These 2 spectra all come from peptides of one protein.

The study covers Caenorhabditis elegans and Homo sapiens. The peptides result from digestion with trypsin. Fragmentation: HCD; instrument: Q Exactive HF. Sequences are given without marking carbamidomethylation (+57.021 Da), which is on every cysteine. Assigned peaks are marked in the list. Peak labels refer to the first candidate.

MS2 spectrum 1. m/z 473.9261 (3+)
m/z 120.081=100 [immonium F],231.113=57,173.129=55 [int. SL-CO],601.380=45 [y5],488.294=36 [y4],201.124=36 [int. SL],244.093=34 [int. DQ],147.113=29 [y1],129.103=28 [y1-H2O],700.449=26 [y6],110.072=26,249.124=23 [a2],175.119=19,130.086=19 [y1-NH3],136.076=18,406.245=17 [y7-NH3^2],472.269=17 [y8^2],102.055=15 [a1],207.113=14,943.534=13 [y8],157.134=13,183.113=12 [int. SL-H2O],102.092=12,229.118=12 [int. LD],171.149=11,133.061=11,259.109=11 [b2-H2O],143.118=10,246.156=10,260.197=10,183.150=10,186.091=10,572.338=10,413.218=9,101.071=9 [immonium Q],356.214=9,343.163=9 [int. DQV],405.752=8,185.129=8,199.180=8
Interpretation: EFSLDQVINARK
Estimated probability: 0.99

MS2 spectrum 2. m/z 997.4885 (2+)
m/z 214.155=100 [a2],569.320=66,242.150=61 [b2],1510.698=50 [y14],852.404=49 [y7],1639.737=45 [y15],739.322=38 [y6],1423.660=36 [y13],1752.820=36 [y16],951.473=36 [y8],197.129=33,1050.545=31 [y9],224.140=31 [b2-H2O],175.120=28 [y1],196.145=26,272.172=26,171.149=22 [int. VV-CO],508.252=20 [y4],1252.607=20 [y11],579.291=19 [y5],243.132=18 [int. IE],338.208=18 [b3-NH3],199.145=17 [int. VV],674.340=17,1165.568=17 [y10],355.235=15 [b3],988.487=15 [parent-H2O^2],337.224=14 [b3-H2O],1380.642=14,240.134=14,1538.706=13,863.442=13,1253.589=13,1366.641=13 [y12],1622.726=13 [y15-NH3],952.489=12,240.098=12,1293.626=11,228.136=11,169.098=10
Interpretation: QIIESGNSDVVLCAGFER
Estimated probability: 0.99

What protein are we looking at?
Non-specific lipid-transfer protein-like 2 (daf-22, G5EDP2, Caenorhabditis elegans).

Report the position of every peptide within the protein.
QIIESGNSDVVLCAGFER (99-116), EFSLDQVINARK (199-210).

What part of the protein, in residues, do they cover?
The covered part amounts to 30 of 412 residues (7%).